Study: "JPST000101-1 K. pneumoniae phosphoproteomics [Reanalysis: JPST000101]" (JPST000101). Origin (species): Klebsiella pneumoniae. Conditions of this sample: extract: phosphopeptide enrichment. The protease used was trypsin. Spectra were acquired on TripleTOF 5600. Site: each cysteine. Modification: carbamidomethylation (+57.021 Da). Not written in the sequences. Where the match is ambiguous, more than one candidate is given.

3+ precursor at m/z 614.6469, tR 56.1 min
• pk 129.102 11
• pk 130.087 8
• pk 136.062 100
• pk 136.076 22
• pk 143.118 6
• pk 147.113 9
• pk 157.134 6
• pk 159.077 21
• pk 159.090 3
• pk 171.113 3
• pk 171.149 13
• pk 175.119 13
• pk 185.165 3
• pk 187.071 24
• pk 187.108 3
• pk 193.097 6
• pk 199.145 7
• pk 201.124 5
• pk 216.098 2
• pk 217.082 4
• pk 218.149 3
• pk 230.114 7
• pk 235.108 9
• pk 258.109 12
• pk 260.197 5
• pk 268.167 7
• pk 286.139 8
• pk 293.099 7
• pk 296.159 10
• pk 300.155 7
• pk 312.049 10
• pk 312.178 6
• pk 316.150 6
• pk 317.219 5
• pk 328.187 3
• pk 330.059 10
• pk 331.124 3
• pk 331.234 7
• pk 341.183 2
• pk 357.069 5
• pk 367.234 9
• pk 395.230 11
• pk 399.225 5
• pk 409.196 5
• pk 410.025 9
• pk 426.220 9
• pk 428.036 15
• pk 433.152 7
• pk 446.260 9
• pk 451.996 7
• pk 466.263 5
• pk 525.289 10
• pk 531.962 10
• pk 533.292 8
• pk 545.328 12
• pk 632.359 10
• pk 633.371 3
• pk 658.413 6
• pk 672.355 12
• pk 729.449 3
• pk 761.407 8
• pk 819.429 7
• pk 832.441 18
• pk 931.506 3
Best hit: VVGYSQDYSNAIVDAIK
Confidence: near certain
Molecular formula: C82H128N20O28
Calculated monoisotopic mass: 1840.9207 Da
Mass error: -1.0 ppm
Matched intensity: 19%
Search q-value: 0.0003
Order not fixed by the main ion series: G3-N10
Ions assigned: 147.11 = y1+ | 260.20 = y2+ | 331.23 = y3+ | 446.26 = y4+ | 545.33 = y5+ | 658.41 = y6+ | 729.45 = y7+ | 199.15 = b2+ | 129.10 = y1-H2O+ | 130.09 = y1-NH3+ | 171.15 = a2+ | 136.08 = imm. Y